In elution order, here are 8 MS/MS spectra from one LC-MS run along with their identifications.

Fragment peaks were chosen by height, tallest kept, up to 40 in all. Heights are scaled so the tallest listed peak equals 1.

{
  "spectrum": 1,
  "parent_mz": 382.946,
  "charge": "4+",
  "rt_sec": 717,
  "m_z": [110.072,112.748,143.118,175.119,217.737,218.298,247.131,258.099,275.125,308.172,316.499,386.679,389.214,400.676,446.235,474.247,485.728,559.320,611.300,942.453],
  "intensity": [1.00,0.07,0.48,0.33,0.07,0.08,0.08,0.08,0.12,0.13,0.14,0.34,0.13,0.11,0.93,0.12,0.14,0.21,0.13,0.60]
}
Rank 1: GIHHHHGGHLGVDR (90%)
Annotation: 175.119 (y1), 389.214 (y3), 446.235 (y4), 559.320 (y5), 474.247 (y9²⁺), 316.499 (y9³⁺), 611.300 (y11²⁺), 308.172 (b3), 485.728 (b9²⁺), 143.118 (a2), 247.131 (int. HH-CO), 275.125 (int. HH), 110.072 (imm. H)

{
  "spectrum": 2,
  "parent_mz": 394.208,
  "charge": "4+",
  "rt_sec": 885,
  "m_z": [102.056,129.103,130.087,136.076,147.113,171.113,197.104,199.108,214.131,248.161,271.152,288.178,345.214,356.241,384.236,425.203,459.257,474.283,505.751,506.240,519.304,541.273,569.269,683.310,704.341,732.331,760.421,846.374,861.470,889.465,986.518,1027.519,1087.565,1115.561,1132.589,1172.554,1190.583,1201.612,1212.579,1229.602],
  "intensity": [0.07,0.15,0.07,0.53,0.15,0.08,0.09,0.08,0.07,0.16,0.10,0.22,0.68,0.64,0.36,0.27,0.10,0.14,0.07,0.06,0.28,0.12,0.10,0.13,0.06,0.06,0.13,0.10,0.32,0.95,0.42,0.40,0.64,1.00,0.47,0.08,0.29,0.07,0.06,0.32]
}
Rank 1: GRGIYGREPENPTK (99%)
Annotation: 147.113 (y1), 248.161 (y2), 345.214 (y3), 459.257 (y4), 1027.519 (y9), 1190.583 (y10), 214.131 (b2), 271.152 (b3), 384.236 (b4), 760.421 (b7), 889.465 (b8), 986.518 (b9), 1115.561 (b10), 1229.602 (b11), 129.103 (y1-H2O), 130.087 (y1-NH3), 505.751 (y9-NH3²⁺), 197.104 (b2-NH3), 1212.579 (b11-NH3), 356.241 (a4), 861.470 (a8), 1087.565 (a10), 1201.612 (a11), 171.113 (int. GI), 199.108 (int. PT), 506.240 (int. YGRE), 102.056 (imm. E), 136.076 (imm. Y)

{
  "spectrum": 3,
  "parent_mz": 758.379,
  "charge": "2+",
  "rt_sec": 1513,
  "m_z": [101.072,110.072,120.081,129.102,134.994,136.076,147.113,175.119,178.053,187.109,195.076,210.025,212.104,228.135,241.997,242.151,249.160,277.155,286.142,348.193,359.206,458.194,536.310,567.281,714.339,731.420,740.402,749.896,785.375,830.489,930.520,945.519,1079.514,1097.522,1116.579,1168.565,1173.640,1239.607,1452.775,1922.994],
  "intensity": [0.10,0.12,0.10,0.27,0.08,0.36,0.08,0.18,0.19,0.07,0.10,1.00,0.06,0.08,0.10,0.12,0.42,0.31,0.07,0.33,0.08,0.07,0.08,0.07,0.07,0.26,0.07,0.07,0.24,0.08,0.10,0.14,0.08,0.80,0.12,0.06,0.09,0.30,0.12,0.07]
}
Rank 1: YIAAPNTAFYADAK (99%)
Annotation: 147.113 (y1), 567.281 (y5), 714.339 (y6), 785.375 (y7), 1097.522 (y10), 1168.565 (y11), 1239.607 (y12), 277.155 (b2), 348.193 (b3), 129.102 (y1-H2O), 1079.514 (y10-H2O), 249.160 (a2), 212.104 (int. PN), 120.081 (imm. F), 136.076 (imm. Y)

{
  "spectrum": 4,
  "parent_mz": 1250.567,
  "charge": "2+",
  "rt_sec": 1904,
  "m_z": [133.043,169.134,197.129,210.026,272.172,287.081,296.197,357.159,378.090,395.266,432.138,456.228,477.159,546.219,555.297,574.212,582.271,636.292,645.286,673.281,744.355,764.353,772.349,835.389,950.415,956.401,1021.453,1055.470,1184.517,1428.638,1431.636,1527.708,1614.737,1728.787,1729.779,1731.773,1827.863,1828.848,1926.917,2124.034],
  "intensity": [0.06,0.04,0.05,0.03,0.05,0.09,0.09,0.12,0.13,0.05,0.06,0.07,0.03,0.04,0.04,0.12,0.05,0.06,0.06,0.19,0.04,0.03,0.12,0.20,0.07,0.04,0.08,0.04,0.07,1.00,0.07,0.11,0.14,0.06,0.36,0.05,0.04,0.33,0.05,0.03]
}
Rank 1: GC[Carbamidomethyl]C[Carbamidomethyl]PVVVNSVPFYADAQGC[Carbamidomethyl]FPR (99%)
Annotation: 272.172 (y2), 636.292 (y5), 764.353 (y6), 835.389 (y7), 950.415 (y8), 1021.453 (y9), 1184.517 (y10), 1428.638 (y12), 1527.708 (y13), 1614.737 (y14), 1728.787 (y15), 1827.863 (y16), 1926.917 (y17), 378.090 (b3), 574.212 (b5), 673.281 (b6), 772.349 (b7), 956.401 (b9-NH3), 1055.470 (b10-NH3), 546.219 (a5), 645.286 (a6), 744.355 (a7), 169.134 (int. PV-CO), 197.129 (int. PV), 296.197 (int. PVV), 357.159 (int. C[Carbamidomethyl]PV), 395.266 (int. PVVV), 456.228 (int. C[Carbamidomethyl]PVV), 133.043 (imm. C(cam))

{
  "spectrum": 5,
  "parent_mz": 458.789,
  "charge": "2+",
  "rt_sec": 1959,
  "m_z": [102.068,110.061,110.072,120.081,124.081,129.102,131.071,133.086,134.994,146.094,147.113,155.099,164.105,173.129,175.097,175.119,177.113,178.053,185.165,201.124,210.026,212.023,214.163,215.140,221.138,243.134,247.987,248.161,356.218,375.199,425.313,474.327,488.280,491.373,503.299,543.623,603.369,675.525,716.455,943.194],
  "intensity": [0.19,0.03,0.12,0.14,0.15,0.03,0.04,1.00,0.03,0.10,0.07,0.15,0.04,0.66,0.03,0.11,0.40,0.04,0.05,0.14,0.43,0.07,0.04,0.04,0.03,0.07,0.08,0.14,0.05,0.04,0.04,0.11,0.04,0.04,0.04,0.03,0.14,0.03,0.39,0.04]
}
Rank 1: SLLELITK (90%)
Annotation: 147.113 (y1), 248.161 (y2), 474.327 (y4), 603.369 (y5), 716.455 (y6), 201.124 (b2), 129.102 (y1-H2O), 173.129 (a2), 356.218 (int. LLE)

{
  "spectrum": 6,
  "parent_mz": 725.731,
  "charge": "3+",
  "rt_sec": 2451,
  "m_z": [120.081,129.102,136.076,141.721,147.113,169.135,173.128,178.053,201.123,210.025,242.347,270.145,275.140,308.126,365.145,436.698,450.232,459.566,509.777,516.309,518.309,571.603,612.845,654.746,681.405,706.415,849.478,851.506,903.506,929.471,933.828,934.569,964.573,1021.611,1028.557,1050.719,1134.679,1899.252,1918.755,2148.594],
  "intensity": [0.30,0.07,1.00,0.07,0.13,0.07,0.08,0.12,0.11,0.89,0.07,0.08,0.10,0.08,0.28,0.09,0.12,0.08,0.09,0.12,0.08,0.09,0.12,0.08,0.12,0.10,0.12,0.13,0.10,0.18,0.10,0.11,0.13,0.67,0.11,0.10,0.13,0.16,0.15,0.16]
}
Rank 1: SGYGISTVEFLGLVAHVAQVK (90%)
Annotation: 147.113 (y1), 681.405 (y6), 851.506 (y8), 1021.611 (y10), 1134.679 (y11), 849.478 (y16²⁺), 308.126 (b3), 365.145 (b4), 129.102 (y1-H2O), 173.128 (int. IS-CO), 201.123 (int. IS), 120.081 (imm. F), 136.076 (imm. Y)

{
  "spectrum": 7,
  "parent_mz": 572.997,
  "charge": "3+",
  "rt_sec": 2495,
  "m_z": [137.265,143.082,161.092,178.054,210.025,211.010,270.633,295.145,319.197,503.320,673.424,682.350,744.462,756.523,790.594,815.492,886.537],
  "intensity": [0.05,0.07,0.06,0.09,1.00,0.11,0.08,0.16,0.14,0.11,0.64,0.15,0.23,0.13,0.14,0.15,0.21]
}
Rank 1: STLTDSLIAAAGIIATAK (90%)
Annotation: 319.197 (y3), 503.320 (y5), 673.424 (y7), 744.462 (y8), 815.492 (y9), 886.537 (y10), 161.092 (a2), 143.082 (int. AA)

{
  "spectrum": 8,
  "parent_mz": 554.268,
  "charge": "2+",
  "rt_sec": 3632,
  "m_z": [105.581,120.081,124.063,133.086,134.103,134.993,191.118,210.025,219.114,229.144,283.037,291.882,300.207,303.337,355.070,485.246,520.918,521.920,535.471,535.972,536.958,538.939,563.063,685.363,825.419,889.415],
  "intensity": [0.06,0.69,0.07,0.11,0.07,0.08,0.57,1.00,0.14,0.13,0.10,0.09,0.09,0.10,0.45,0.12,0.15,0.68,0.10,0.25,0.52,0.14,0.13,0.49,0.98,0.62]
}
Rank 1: AFGM[Oxidation]SLFYR (90%)
Annotation: 485.246 (y3), 685.363 (y5), 889.415 (y7), 219.114 (b2), 825.419 (y7-CH4SO), 191.118 (a2), 120.081 (imm. F)

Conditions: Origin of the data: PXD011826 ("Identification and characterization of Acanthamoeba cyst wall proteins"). The sample was sourced from Acanthamoeba castellanii str. Neff. Recorded for this sample: strain: Neff; material: purified mature cyst walls. Enzymatic digestion was performed using trypsin.